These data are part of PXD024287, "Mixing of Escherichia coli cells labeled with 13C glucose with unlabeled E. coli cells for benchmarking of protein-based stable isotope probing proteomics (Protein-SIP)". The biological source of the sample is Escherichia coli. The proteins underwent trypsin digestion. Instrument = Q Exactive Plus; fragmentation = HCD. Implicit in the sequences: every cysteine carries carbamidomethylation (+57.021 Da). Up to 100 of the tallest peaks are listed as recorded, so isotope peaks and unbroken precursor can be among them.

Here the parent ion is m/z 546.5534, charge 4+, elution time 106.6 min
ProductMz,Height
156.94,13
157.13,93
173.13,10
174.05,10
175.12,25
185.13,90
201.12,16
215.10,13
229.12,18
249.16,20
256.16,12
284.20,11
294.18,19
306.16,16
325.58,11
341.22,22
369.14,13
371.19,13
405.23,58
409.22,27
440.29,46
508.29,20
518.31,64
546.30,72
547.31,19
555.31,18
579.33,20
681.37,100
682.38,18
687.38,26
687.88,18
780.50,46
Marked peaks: a2+ 157.13 | y1+ 175.12 | b2+ 185.13 | b3+ 284.20 | int PPV 294.18 | int VEAA 371.19 | y3+ 409.22 | y4+ 508.29 | y5+ 579.33 | y13++ 687.38 | y13++ M+1 687.88
Candidate: AIVMPNLAPPVTTVEAAVAYR
Probability: 0.90
Other contenders: -
Molecular formula: C99H163N25O28S
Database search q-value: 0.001
Order not shown by the fragments: A1-I2, M4-A8, P9-A16, A19-Y20